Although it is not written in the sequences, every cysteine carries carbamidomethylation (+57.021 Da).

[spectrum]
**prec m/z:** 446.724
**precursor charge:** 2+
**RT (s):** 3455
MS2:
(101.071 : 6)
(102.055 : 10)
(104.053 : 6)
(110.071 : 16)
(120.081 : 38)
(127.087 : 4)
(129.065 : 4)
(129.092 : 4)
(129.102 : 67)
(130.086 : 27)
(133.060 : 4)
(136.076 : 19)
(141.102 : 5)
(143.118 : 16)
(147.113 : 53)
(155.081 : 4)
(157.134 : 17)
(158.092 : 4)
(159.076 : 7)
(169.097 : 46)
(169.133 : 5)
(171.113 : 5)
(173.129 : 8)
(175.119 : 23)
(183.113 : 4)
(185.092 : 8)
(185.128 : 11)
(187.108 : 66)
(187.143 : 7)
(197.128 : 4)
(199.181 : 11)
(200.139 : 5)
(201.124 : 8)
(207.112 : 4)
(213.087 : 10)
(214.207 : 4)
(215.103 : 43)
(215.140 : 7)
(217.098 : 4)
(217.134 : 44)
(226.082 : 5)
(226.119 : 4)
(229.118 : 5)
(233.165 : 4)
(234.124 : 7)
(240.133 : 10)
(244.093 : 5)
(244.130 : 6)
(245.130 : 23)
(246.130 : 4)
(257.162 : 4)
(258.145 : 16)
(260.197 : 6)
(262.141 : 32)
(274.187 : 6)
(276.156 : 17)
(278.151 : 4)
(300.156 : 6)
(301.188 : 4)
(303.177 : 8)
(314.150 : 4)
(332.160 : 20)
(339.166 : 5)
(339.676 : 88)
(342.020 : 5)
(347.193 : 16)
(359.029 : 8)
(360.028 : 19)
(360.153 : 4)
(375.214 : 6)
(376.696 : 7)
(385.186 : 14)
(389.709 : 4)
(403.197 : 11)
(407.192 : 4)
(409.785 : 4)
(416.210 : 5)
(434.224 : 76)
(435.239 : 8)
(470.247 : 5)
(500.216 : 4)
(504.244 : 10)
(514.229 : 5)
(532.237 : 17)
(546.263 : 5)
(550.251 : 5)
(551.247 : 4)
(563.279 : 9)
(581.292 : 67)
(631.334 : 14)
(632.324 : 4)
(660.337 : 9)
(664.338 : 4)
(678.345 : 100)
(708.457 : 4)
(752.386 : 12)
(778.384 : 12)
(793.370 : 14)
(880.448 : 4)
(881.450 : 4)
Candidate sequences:
#1 VDPFSAEK, probability 99%
PTMs: none; Molecular formula: C40H61N9O14; Monoisotopic mass: 891.4338 Da; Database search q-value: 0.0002; Protein: N-acyl-aliphatic-L-amino acid amidohydrolase (DPMN_118105, A0A9D4GMI3); Protein positions: 86-93; Neutral mass: 891.433 Da; Order taken from the database: none
What each peak is: 102.06: imm E, 120.08: imm F, 129.10: y1-H2O, 130.09: y1-NH3, 147.11: y1, 159.08: SA internal, 185.09: DP-CO internal, 187.11: a2, 213.09: DP internal, 215.10: b2, 217.13: PF-CO internal, 245.13: PF internal, 246.13: PF internal iso1, 258.15: y2-H2O, 276.16: y2, 314.15: PFS-H2O internal, 332.16: PFS internal, 339.68: y6(2+), 347.19: y3, 360.15: DPF internal, 403.20: PFSA internal, 416.21: y4-H2O, 434.22: y4, 532.24: PFSAE internal, 563.28: y5-H2O, 581.29: y5, 660.34: y6-H2O, 678.35: y6, 793.37: y7

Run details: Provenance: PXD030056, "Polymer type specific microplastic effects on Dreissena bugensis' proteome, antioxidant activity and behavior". The specimen is from Dreissena rostriformis bugensis. Experimental condition: material: digestive gland. The digestion used trypsin. The instrument was Q Exactive HF-X.